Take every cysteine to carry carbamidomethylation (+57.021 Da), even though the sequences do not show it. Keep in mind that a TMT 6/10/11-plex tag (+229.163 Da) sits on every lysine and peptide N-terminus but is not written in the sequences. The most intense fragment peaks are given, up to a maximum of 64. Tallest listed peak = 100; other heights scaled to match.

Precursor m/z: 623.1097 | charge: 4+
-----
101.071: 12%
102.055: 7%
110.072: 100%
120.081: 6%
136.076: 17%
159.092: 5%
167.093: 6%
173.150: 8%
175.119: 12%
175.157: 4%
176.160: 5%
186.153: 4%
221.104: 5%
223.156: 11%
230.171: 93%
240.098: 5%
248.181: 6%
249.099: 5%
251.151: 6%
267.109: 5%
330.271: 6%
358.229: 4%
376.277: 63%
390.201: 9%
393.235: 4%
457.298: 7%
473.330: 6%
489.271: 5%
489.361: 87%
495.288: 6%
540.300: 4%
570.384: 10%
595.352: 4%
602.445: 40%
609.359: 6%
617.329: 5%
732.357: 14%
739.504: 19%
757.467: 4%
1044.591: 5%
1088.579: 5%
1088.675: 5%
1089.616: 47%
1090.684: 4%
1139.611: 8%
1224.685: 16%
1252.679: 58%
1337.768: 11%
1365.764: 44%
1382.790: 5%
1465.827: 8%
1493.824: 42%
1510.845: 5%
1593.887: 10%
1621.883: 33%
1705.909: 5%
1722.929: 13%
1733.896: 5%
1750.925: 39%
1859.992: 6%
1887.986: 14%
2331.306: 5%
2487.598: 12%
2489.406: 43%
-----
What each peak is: y1 +K = 376.277; y2 +I = 489.361; y3 +I = 602.445; y4 +H = 739.504; b1 +C = 390.201; b2 +V = 489.271; b3 +Q = 617.329; b4 +D = 732.357; b5 +K = 1089.616; b6 +Y = 1252.679; b7 +L = 1365.764; b8 +Q = 1493.824; b9 +Q = 1621.883; b10 +E = 1750.925; b11 +H = 1887.986; b10-NH3 = 1733.896; a6 = 1224.685; a7 = 1337.768; a8 = 1465.827; a9 = 1593.887; a10 = 1722.929; a11 = 1859.992; int. HI-CO = 223.156; int. EH-H2O = 249.099; int. HI = 251.151; int. EH = 267.109; imm(Q) = 101.071; imm(E) = 102.055; imm(H) = 110.072; imm(Y) = 136.076; whole tag = 230.171
Peptide: CVQDKYLQQEHIIK
How sure: 0.99
Modified residues: only the fixed ones | Elemental formula: C103[13C]12H188N25[15N]3O30S | Precursor mass error: +0.7 ppm | Matched intensity: 79% | Cleavages seen: 13 of 13 | Protein match: Coiled-coil domain-containing protein 186 (CCDC186, Q7Z3E2) | Observed mass: 2488.410 Da

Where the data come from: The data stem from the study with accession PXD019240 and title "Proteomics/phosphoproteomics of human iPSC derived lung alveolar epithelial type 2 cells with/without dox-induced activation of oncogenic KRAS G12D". The sample is from Homo sapiens. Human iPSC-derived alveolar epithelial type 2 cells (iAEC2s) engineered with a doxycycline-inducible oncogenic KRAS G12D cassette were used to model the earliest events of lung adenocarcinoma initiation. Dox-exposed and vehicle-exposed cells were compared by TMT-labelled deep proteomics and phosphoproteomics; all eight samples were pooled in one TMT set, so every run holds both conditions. Sample conditions: strain: iPSC line with NKX2-1 GFP and SFTPC tdTomato reporters; material: iPSC-derived alveolar epithelial type 2 cells; genotype: doxycycline-inducible KRAS G12D in AAVS1; extract: whole proteome; tmt mix: doxycycline vs vehicle. Cleavage enzyme: trypsin. Source instrument: Q Exactive HF-X. Note that fragments of known charge are reported as if singly charged.